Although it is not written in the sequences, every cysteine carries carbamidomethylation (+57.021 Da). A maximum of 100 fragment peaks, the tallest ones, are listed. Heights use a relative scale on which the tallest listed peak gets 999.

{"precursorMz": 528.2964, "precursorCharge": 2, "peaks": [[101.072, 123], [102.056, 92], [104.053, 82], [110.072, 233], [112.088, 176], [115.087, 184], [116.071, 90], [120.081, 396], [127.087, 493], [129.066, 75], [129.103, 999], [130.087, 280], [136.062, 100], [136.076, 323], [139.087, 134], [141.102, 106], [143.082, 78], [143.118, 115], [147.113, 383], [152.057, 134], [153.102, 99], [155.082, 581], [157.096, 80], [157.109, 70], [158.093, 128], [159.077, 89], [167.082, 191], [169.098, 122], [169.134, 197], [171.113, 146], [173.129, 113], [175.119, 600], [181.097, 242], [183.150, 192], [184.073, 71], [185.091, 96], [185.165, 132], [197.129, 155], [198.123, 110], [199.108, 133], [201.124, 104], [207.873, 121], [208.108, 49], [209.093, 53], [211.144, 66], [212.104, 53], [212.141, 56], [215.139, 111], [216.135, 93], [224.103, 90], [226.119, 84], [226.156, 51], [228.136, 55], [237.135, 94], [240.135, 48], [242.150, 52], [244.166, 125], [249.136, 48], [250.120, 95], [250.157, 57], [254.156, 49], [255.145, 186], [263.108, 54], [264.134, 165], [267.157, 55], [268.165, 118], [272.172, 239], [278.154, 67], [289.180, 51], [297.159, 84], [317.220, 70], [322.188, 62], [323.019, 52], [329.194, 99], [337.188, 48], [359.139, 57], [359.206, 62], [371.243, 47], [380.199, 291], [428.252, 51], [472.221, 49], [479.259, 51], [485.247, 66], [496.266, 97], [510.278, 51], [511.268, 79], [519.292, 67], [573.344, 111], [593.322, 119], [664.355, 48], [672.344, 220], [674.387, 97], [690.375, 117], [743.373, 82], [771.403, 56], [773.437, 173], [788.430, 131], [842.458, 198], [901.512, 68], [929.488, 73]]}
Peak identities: 101.072 -> immonium Q; 127.087 -> a2; 129.103 -> y1-H2O; 130.087 -> y1-NH3; 147.113 -> y1; 155.082 -> b2; 250.157 -> b3-H2O; 268.165 -> b3; 317.220 -> y3; 428.252 -> y4-NH3; 519.292 -> precursor-H2O^2; 573.344 -> y6; 674.387 -> y7; 771.403 -> y8-NH3; 788.430 -> y8; 901.512 -> y9
Top hit: GPLNTGAQGIK (confident)
Calculated mass: 1054.5771 Da
Error: +1.1 ppm
Backbone bonds with an ion: 6 of 10
From protein: Translation machinery associated TMA7 (NCU07972, Q7S913)
Protein's organism: Neurospora crassa
Neutral mass: 1054.578 Da

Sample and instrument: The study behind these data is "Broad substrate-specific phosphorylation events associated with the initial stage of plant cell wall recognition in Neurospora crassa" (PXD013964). The sample comes from Neurospora crassa. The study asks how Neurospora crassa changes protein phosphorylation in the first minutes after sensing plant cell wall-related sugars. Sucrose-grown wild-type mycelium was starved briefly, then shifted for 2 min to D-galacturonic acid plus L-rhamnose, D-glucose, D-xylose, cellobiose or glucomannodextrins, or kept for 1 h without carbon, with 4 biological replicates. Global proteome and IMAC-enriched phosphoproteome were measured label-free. Conditions of this sample: strain: FGSC 2489; genotype: wild type; medium: Vogel's salts, pre-grown on 2% sucrose; treatment: glucomannodextrins; dose: 2 mM; time: 2 minute; extract: IMAC phosphopeptide enrichment. Proteins were cut into peptides with trypsin. For these measurements the instrument was Q Exactive.